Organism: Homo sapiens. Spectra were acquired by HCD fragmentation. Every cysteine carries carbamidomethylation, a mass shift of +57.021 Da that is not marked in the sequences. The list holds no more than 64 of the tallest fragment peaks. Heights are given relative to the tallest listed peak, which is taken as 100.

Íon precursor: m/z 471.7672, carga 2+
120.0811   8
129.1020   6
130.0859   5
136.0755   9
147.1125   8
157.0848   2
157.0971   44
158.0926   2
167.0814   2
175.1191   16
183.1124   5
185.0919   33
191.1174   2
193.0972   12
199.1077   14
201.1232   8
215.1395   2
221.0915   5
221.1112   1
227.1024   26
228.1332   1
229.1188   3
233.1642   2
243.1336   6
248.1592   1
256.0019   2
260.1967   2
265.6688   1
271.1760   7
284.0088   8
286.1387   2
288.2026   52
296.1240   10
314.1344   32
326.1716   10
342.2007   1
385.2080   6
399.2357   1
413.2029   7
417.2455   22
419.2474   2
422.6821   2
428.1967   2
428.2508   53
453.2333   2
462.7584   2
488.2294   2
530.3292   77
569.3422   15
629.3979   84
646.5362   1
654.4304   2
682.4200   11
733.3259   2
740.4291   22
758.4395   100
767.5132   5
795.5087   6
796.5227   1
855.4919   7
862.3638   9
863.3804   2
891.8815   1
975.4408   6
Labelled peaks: y_1 +R = 175.1191 | y_2 +L = 288.2026 | y_3 +E = 417.2455 | y_4 +L = 530.3292 | y_4^2+ = 265.6688 | y_5 +V = 629.3979 | y_6 +E = 758.4395 | y_7 +P = 855.4919 | y_7^2+ = 428.2508 | b_2 +SP = 185.0919 | b_3 +E = 314.1344 | b_4 +V = 413.2029 | y_1-NH3 = 158.0926 | y_2-NH3 = 271.1760 | y_3-H2O = 399.2357 | y_6-H2O = 740.4291 | y_7-H2O^2+ = 419.2474 | b_2-H2O = 167.0814 | b_3-H2O = 296.1240 | a_2 = 157.0971 | a_3 = 286.1387 | a_4 = 385.2080 | precursor-H2O^2+ = 462.7584 | internal-PE-CO = 199.1077 | internal-EV-CO = 201.1232 | internal-LE-CO = 215.1395 | internal-PE = 227.1024 | internal-EV = 229.1188 | internal-LE = 243.1336 | internal-PEV = 326.1716 | internal-EVL = 342.2007
Top hit: SPEVLELR
ID confidence: 0.99
Modified residues: none | Formula: C41H71N11O14 | Theoretical neutral mass: 941.5182 Da | Intensity explained: 82% | Cleavages seen: 7 of 7 | From protein: BolA-like protein 1 (BOLA1, Q9Y3E2) | Protein positions: 45-52 | Species: Homo sapiens | Neutral mass: 941.520 Da | Residues the ladder does not order: none